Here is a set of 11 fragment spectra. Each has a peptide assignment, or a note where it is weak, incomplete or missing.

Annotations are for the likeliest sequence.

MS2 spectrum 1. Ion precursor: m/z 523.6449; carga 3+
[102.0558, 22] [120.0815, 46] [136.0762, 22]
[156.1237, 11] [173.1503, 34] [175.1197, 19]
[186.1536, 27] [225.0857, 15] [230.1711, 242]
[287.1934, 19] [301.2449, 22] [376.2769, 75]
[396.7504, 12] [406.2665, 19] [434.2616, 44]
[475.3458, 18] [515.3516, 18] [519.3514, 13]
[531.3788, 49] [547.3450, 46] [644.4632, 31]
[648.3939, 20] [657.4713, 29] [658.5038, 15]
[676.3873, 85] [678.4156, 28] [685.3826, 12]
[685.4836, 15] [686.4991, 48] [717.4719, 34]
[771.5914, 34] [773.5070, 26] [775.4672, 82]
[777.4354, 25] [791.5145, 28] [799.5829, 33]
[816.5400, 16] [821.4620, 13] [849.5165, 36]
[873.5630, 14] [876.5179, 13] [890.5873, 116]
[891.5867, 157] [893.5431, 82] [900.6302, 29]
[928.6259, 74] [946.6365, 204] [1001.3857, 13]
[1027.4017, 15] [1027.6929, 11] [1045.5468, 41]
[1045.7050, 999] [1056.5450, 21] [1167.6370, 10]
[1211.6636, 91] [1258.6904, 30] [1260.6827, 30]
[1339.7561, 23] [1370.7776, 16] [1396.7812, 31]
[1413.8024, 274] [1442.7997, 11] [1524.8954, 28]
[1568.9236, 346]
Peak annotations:
ion	m/z
y1 +K[+229.1629]	376.2769
y4²⁺ +PYR	396.7504
y5 +T	893.5431
b1 +[+229.1629]-G	287.1934
b2 +F	434.2616
b3 +L	547.3450
b4 +E	676.3873
b5 +T	777.4354
y2-NH3	515.3516
y3-NH3	678.4156
y4-NH3	775.4672
y5-NH3	876.5179
a2	406.2665
a3	519.3514
a4	648.3939
precursor	1568.9236
immonium E	102.0558
immonium F	120.0815
immonium Y	136.0762
tag ion	230.1711
Hits: {"[+229.1629]-GFLETPYRK[+229.1629]": "very strong"}

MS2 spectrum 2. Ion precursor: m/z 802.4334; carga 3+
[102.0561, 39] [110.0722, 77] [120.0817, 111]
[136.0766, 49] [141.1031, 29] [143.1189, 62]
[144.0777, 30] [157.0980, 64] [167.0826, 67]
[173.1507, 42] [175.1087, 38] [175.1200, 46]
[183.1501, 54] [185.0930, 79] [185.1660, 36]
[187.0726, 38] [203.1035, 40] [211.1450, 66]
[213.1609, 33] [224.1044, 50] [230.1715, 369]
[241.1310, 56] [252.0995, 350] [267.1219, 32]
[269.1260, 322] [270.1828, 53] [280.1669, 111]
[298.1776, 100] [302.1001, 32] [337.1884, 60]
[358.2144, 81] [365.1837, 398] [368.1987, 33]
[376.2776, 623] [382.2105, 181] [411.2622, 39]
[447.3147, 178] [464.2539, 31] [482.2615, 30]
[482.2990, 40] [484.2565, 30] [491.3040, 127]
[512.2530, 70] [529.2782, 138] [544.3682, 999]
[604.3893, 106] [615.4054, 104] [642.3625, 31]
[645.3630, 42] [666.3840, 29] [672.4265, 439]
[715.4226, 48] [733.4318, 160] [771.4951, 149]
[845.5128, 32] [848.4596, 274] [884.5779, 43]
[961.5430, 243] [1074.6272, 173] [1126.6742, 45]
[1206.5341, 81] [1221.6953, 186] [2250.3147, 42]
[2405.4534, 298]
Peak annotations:
ion	m/z
y1 +K[+229.1629]	376.2776
y2 +A	447.3147
y3 +P	544.3682
y4 +A	615.4054
y5 +G	672.4265
y6 +V	771.4951
y7 +L	884.5779
b2 +TT	203.1035
b2-H2O	185.0930
b5-H2O	482.2615
b7-H2O	666.3840
a2	175.1087
int LVG	270.1828
int PSI-H2O	280.1669
int PSI	298.1776
int EDG	302.1001
int PSII	411.2622
int PSIIA	482.2990
int PSIIAY	645.3630
immonium E	102.0561
immonium Y	136.0766
tag ion	230.1715
Hits: {"TTPSIIAYMEDGEILVGAPAK[+229.1629]": "strong"}

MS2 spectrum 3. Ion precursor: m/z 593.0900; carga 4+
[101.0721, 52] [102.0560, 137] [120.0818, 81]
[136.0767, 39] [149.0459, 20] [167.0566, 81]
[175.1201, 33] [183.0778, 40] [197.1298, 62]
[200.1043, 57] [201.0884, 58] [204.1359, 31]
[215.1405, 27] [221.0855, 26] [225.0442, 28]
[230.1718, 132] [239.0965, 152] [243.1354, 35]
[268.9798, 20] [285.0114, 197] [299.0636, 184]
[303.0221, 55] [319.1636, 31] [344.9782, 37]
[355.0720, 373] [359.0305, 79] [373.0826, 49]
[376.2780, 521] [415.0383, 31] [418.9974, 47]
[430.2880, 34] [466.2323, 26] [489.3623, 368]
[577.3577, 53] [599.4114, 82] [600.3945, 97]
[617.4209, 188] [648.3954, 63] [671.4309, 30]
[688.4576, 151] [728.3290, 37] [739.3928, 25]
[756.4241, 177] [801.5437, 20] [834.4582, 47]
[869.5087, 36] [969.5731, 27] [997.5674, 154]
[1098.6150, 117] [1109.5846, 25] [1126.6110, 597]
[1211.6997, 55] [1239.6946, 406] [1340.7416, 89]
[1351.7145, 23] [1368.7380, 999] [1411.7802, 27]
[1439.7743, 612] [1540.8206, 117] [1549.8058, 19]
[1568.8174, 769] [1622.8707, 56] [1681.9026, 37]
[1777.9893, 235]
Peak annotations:
ion	m/z
y1 +K[+229.1629]	376.2780
y2 +L	489.3623
y3 +Q	617.4209
y4 +A	688.4576
y5 +I	801.5437
b5	756.4241
b6 +I	869.5087
b7 +Q	997.5674
b8 +E	1126.6110
b9 +L	1239.6946
b10 +E	1368.7380
b11 +A	1439.7743
b12 +E	1568.8174
b13 +I	1681.9026
y3-H2O	599.4114
y3-NH3	600.3945
y4-NH3	671.4309
b5-NH3	739.3928
b8-NH3	1109.5846
b10-NH3	1351.7145
a7	969.5731
a8	1098.6150
a9	1211.6997
a10	1340.7416
a11	1411.7802
a12	1540.8206
int EA-H2O	183.0778
int AQ	200.1043
int EA	201.0884
int EL-CO	215.1405
int EL	243.1354
immonium Q	101.0721
immonium E	102.0560
tag ion	230.1718
Hits: {"[+229.1629]-SRPADIQELEAEIAQLK[+229.1629]": "very strong"}

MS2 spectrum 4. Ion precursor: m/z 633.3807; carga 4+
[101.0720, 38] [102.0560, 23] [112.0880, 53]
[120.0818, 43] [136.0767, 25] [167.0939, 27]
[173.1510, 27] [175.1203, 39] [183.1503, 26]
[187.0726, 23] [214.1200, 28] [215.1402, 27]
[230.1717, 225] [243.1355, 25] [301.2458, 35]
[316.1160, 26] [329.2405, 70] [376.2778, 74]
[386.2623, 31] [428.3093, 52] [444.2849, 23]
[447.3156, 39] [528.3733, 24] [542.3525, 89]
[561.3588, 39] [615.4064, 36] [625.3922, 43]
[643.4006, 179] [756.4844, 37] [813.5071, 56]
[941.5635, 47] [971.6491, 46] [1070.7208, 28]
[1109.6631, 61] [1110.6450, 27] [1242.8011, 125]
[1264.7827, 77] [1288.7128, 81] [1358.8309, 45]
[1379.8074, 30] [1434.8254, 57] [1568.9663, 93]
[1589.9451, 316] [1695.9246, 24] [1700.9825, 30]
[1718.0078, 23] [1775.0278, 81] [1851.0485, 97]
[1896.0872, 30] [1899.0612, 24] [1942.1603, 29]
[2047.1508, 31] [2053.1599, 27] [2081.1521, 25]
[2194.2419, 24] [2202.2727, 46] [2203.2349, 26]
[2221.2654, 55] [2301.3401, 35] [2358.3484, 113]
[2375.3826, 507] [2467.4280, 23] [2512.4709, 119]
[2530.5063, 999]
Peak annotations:
ion	m/z
y1 +K[+229.1629]	376.2778
y2 +A	447.3156
y3 +N	561.3588
y8	1242.8011
y9 +D[+21.9819]	1379.8074
y11 +PI	1589.9451
y12 +Q	1718.0078
y13 +G	1775.0278
y17	2202.2727
b1 +[+229.1629]-V	329.2405
b2 +V	428.3093
b3 +N	542.3525
b4 +T	643.4006
b5 +L	756.4844
b6 +G	813.5071
b7 +Q	941.5635
b10 +PID[+21.9819]	1288.7128
y12-NH3	1700.9825
b4-H2O	625.3922
a1	301.2458
a4	615.4064
precursor	2530.5063
immonium Q	101.0720
tag ion	230.1717
Hits: {"[+229.1629]-VVNTLGQPIDGK[+229.1629]GPINAK[+229.1629] with a sodium ion in place of a proton (+21.982 Da) (unlocalised)": "strong"}

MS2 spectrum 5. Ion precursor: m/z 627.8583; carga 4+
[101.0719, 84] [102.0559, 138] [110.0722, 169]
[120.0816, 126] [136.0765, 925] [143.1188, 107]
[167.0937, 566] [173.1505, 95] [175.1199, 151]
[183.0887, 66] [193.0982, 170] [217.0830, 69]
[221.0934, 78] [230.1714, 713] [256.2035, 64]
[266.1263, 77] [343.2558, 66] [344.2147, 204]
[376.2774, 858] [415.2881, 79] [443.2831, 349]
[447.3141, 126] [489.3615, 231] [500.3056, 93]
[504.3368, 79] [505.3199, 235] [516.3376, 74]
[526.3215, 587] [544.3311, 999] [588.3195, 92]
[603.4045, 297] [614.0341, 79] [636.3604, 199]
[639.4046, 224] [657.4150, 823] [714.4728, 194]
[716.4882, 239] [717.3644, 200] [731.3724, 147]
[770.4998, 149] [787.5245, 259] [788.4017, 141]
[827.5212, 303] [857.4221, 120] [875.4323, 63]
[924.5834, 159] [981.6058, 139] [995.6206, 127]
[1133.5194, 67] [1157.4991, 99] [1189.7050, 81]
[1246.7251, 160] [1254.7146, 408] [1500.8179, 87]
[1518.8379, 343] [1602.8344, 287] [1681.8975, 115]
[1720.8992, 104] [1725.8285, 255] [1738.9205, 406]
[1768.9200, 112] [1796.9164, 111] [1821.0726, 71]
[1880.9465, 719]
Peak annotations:
ion	m/z
y1 +K[+229.1629]	376.2774
y2 +L	489.3615
y3 +N	603.4045
y4 +L	716.4882
y5 +A	787.5245
y6 +H	924.5834
y7 +A	995.6206
y8 +H[+57.0215]	1189.7050
y9 +G	1246.7251
y12 +GSQ	1518.8379
y13 +Y	1681.8975
y14 +G	1738.9205
b1 +[+229.1629]-N	344.2147
b2 +V	443.2831
b3 +T	544.3311
b4 +I	657.4150
b5 +I	770.4998
b6 +G	827.5212
y12-H2O	1500.8179
y14-H2O	1720.8992
b3-H2O	526.3215
b4-H2O	639.4046
a2	415.2881
a3	516.3376
precursor²⁺	1254.7146
int GY-CO	193.0982
int GY	221.0934
int H[+57.0215]A	266.1263
immonium Q	101.0719
immonium H	110.0722
immonium Y	136.0765
tag ion	230.1714
Hits: {"[+229.1629]-NVTIIGYGSQGH[+57.0215]AHALNLK[+229.1629]": "moderate"}

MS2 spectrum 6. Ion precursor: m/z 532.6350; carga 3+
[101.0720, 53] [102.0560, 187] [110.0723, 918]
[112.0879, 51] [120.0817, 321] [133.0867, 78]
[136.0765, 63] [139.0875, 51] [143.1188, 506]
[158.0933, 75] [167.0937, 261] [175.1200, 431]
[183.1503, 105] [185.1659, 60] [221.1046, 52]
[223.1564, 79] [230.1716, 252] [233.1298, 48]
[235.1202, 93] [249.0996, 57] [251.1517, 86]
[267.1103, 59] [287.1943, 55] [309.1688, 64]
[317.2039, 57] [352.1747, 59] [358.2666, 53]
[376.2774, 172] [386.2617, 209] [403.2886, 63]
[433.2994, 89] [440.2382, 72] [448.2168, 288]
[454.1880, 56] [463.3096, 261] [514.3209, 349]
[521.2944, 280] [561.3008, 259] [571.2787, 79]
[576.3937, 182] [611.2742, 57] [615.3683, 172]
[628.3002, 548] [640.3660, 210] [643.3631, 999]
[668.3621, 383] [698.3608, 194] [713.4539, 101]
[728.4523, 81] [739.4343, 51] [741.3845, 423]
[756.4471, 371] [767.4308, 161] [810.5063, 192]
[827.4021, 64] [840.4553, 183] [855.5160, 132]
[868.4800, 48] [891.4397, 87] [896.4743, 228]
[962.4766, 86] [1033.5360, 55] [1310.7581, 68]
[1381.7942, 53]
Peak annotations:
ion	m/z
y1 +R	175.1200
y3 +AH[+57.0215]	440.2382
y4 +M	571.2787
y5 +G	628.3002
y6 +I	741.3845
y7 +V	840.4553
b1 +[+229.1629]-G	287.1943
b2 +V	386.2617
b3 +Q	514.3209
b4 +E	643.3631
b5 +I	756.4471
b6 +V	855.5160
y1-NH3	158.0933
y2-NH3	352.1747
y5-NH3	611.2742
a2	358.2666
a4	615.3683
a5	728.4523
int GMAH[+57.0215]	454.1880
immonium Q	101.0720
immonium E	102.0560
immonium H	110.0723
immonium R-NH3	112.0879
tag ion	230.1716
Hits: {"[+229.1629]-GVQEIVIGMAH[+57.0215]R": "moderate"}

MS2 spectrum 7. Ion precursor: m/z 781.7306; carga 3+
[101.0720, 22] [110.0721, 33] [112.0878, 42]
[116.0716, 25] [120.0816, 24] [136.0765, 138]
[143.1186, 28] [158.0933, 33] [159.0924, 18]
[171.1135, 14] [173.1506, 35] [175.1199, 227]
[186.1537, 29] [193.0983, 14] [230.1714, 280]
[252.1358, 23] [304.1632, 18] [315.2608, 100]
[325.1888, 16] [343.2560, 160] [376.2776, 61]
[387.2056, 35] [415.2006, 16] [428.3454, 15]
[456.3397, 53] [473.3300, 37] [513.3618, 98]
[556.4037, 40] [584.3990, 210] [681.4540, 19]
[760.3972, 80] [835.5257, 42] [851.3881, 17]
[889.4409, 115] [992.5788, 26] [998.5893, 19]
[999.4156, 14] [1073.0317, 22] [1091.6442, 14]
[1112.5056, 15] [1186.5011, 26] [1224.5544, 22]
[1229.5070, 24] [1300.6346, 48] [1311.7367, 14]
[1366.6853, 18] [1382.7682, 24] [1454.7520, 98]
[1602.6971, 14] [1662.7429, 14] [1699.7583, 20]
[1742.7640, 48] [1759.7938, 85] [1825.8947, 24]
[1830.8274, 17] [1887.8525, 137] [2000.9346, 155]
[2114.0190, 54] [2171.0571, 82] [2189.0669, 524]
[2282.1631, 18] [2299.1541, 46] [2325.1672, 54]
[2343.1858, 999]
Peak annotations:
ion	m/z
y1 +R	175.1199
y2 +E	304.1632
y7	760.3972
y8 +E	889.4409
y15	1662.7429
y16 +P	1759.7938
y17 +A	1830.8274
y18 +G	1887.8525
y19 +I	2000.9346
b1 +[+229.1629]-L	343.2560
b2 +I	456.3397
b3 +G	513.3618
b4 +A	584.3990
b5 +P	681.4540
b7 +PG	835.5257
b8 +Y	998.5893
b12	1454.7520
b16	1825.8947
y1-NH3	158.0933
y11-NH3	1229.5070
y16-NH3	1742.7640
a1	315.2608
a2	428.3454
a4	556.4037
precursor	2343.1858
int IG-CO	143.1186
int IG	171.1135
int PPG	252.1358
int PPGY	415.2006
immonium Q	101.0720
immonium R-NH3	112.0878
immonium Y	136.0765
tag ion	230.1714
Hits: {"[+229.1629]-LIGAPPGYVGYDEGGQLTER + a sodium ion in place of a proton (+21.982 Da) (site open)": "strong"}

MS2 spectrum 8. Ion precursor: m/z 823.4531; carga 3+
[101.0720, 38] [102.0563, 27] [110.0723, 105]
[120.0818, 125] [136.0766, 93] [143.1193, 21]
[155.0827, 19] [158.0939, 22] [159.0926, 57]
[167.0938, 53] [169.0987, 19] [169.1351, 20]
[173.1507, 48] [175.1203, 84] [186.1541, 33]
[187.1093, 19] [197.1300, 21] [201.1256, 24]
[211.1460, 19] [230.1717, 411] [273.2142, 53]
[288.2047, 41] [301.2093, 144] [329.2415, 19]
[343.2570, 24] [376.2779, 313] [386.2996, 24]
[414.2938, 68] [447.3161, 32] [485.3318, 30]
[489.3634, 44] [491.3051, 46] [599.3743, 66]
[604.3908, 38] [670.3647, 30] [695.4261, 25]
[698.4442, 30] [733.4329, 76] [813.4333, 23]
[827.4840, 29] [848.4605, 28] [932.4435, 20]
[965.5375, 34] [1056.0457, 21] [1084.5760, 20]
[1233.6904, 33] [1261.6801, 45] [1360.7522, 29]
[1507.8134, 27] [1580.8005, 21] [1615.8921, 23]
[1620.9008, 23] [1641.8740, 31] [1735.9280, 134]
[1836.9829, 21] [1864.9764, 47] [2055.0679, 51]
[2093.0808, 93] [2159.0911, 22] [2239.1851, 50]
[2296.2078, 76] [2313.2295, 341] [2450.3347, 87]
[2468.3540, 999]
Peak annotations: -
Hits: not identified

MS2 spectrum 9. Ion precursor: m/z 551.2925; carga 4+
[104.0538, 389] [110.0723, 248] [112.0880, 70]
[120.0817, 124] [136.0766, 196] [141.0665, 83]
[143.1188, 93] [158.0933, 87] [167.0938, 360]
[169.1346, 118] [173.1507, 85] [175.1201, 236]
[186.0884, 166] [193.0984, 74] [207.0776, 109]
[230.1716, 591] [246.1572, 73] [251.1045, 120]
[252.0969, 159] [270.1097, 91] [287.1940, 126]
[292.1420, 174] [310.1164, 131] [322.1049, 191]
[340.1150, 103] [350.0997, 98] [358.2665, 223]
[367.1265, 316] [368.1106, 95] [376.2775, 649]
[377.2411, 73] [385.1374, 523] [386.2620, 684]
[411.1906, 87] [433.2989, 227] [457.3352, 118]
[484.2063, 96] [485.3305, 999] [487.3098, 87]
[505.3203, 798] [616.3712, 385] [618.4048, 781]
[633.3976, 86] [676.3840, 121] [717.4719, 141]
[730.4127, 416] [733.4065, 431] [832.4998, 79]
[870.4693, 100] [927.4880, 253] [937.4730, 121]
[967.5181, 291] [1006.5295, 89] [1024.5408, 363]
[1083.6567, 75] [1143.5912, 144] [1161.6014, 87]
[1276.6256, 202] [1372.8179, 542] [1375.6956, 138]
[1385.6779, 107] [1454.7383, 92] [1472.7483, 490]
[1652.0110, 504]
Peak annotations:
ion	m/z
y1 +K[+229.1629]	376.2775
y2 +G	433.2989
y5 +GGE	676.3840
y6 +G	733.4065
y7 +H[+57.0215]	927.4880
y8 +P	1024.5408
y9 +H	1161.6014
y10 +D	1276.6256
y11 +V	1375.6956
y12 +P	1472.7483
b1 +[+229.1629]-G	287.1940
b2 +V	386.2620
b3 +V	485.3305
b4 +M	616.3712
b5 +N	730.4127
y8-H2O	1006.5295
y9-H2O	1143.5912
y12-H2O	1454.7383
a2	358.2665
a3	457.3352
int PH[+57.0215]	292.1420
immonium M	104.0538
immonium H	110.0723
tag ion	230.1716
Hits: {"[+229.1629]-GVVMNPVDHPH[+57.0215]GGGEGK[+229.1629]": "weak", "[+229.1629]-GVVMNPVDH[+57.0215]PHGGGEGK[+229.1629]": "very weak"}
The doubt is over which residue is modified.

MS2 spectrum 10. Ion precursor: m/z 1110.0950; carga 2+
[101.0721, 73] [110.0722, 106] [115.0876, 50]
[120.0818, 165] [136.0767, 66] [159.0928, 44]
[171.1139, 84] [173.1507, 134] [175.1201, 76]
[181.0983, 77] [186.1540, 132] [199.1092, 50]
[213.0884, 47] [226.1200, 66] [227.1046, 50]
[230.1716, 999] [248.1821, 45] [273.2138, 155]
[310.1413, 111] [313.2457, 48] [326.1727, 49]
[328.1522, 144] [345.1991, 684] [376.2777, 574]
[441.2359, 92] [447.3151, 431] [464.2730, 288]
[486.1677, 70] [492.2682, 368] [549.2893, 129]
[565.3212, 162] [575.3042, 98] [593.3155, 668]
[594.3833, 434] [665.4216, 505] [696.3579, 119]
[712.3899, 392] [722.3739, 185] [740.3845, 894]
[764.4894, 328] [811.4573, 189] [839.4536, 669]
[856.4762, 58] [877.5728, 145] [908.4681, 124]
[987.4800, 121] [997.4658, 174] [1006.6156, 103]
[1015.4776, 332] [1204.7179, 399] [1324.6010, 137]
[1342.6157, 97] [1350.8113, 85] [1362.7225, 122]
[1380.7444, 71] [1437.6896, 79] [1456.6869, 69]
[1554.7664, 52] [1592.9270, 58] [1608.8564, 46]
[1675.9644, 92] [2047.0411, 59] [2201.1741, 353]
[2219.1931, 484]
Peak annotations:
ion	m/z
y1 +K[+229.1629]	376.2777
y2 +A	447.3151
y3 +F	594.3833
y4 +A	665.4216
y5 +V	764.4894
y6 +I	877.5728
y7 +E	1006.6156
y10 +C[+57.0215]P[+15.9949]T	1380.7444
b1 +[+229.1629]-D	345.1991
b2 +F	492.2682
b3 +T	593.3155
b4 +F	740.3845
b5 +V	839.4536
b9	1342.6157
b11 +IV	1554.7664
y10-H2O	1362.7225
b3-H2O	575.3042
b4-H2O	722.3739
b10-H2O	1437.6896
a2	464.2730
a3	565.3212
a4	712.3899
a5	811.4573
precursor	2219.1931
int VA	171.1139
immonium F	120.0818
tag ion	230.1716
Hits: {"[+229.1629]-DFTFVC[+57.0215]P[+15.9949]TEIVAFAK[+229.1629]": "moderate"}

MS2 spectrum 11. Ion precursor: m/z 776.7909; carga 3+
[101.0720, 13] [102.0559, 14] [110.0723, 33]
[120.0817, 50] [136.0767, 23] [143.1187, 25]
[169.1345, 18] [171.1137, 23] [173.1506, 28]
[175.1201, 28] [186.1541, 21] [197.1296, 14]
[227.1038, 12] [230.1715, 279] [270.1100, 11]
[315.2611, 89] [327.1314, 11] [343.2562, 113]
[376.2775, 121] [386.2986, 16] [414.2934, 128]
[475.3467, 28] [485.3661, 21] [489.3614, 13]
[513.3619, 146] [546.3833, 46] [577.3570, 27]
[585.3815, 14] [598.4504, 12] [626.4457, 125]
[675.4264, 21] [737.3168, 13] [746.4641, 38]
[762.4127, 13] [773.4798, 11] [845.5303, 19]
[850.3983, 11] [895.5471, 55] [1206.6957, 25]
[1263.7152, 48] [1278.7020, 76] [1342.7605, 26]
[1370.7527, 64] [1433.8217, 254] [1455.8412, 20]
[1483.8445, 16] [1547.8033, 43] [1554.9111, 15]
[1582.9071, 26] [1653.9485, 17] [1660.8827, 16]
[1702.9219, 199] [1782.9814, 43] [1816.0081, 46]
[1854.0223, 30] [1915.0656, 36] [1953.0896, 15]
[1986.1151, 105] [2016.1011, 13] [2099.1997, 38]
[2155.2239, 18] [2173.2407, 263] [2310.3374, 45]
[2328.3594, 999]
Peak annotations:
ion	m/z
y1 +K[+229.1629]	376.2775
y2 +V	475.3467
y3 +A	546.3833
y4 +E	675.4264
y5 +A	746.4641
y6 +V	845.5303
y9 +PE[+21.9819]I	1206.6957
y10 +G	1263.7152
y12 +GI	1433.8217
y15 +PGD	1702.9219
y16 +L	1816.0081
y17 +V	1915.0656
y18 +A	1986.1151
b1 +[+229.1629]-I	343.2562
b2 +A	414.2934
b3 +V	513.3619
b4 +L	626.4457
b7 +PGD	895.5471
b12	1370.7527
b13 +I	1483.8445
b14 +V	1582.9071
b15 +A	1653.9485
b16 +E	1782.9814
b17 +A	1854.0223
b18 +V	1953.0896
a1	315.2611
a2	386.2986
a3	485.3661
a4	598.4504
a12	1342.7605
a13	1455.8412
a14	1554.9111
precursor	2328.3594
int AV-CO	143.1187
int AV	171.1137
int PGD	270.1100
int PGDG	327.1314
immonium E	102.0559
tag ion	230.1715
Hits: {"[+229.1629]-IAVLPGDGIGPEIVAEAVK[+229.1629] + a sodium ion in place of a proton (+21.982 Da) (site open)": "strong"}

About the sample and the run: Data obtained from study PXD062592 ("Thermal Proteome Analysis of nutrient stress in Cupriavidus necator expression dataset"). The sample derives from Cupriavidus necator H16. The digest was prepared with trypsin. The instrument used was Q Exactive. Note that fragments of known charge are reported as if singly charged.